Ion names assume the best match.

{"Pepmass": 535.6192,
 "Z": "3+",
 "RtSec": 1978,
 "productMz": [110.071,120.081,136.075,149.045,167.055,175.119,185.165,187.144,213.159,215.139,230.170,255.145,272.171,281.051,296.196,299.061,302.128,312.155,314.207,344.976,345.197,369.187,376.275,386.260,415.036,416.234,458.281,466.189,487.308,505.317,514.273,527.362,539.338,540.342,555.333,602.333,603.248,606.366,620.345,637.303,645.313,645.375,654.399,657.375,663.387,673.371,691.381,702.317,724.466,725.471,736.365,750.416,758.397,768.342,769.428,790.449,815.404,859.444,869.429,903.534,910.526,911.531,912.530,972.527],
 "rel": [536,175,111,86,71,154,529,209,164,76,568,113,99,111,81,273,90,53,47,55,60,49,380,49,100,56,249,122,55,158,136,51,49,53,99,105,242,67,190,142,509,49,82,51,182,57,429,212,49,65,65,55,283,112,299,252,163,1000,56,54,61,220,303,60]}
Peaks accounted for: 175.119 y1, 466.189 y3, 603.248 y4, 302.128 y4++, 702.317 y5, 815.404 y6, 620.345 b4, 691.381 b5, 790.449 b6, 903.534 b7, 602.333 b4-H2O, 673.371 b5-H2O, 505.317 a3, 663.387 a5, 110.071 immonium H, 230.170 intact tag
Best candidate: [+229.1629]-TTTSAVIVHC[+57.0215]MR
Conf.: 99%
Runners-up: nothing close
Mods: a TMT 6/10/11-plex tag on the N-terminus and carbamidomethylation on C10 | Error: -1.2 ppm | Intensity explained: 33% | Bond coverage: 7 of 11 | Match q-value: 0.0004 | Taxon: Mus musculus | Stretches of unproven order: T1-S4, C10-M11

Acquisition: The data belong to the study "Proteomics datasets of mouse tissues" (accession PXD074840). Material from Mus musculus was analysed. Sample conditions: strain: C57BL/6N; sex: male and female mixed in TMT set. The digestion used trypsin. For these measurements the instrument was Orbitrap Exploris 240 and fragmentation was done by HCD.